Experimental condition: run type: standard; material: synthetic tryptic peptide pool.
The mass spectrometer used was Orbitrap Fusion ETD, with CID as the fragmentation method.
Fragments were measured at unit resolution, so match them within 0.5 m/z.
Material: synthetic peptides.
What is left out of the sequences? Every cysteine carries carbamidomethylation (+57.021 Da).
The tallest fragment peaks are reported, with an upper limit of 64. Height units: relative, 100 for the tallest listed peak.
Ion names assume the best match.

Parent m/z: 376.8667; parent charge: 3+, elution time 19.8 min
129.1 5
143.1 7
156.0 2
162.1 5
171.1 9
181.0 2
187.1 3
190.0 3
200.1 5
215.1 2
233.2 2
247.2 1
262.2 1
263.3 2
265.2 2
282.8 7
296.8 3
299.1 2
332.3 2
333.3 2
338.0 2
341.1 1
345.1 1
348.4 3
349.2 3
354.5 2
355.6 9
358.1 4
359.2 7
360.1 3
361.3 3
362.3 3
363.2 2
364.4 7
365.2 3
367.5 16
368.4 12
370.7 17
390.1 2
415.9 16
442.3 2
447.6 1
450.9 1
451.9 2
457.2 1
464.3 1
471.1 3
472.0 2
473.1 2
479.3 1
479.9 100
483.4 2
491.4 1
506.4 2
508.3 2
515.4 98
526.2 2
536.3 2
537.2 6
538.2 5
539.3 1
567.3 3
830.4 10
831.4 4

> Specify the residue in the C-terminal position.
H, that is, histidine.

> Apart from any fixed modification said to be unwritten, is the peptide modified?
Yes. To report: oxidation on M7.

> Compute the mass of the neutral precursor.
Take the m/z, subtract 1.00728, multiply what remains by 3, and you get 1127.578 Da.

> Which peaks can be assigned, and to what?
537.2 y4+, 367.5 y6++ +PV, 830.4 y7+ +P, 415.9 y7++, 479.9 y8++ +K, 515.4 y9++ +A, 171.1 b2+ +VA, 296.8 b6++, 370.7 b7++ +M(ox), 143.1 a2+, 831.4 y7+ isotope

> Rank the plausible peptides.
VAKPPVM(ox)SFH
Assignment confidence: 0.99
Other candidates: nothing close

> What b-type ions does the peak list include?
b2, b6 and b7.

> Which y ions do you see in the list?
y4, y6, y7, y8 and y9.

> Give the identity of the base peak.
At m/z 479.9 the ion is y8++, which denotes the last 8 residues (KPPVMSFH), charge 2+.

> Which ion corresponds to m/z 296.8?
m/z 296.8 is labelled b6++, which refers to the first 6 residues (VAKPPV), charge 2+.